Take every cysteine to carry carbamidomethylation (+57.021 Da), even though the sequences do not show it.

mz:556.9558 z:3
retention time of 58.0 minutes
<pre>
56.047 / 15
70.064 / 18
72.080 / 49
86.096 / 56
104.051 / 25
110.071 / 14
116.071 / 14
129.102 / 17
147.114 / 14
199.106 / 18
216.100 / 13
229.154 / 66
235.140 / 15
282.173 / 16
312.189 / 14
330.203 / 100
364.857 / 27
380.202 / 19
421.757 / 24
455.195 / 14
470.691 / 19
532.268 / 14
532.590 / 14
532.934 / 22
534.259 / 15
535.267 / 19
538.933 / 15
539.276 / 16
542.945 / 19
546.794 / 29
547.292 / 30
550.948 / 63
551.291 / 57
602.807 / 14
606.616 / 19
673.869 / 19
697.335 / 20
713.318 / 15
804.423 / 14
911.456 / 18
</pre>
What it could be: no peptide assigned
Precursor neutral mass: 1667.846 Da

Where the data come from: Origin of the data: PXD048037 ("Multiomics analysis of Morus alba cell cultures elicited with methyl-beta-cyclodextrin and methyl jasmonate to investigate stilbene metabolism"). The sample analysed here came from Morus alba. Sample conditions: material: suspension culture cells; extract: total protein, phenol extraction, tryptic digest; time: 72 h. The peptides come from proteins digested with trypsin. The spectra come from 6550 iFunnel Q-TOF LC/MS, and fragmentation was by CID.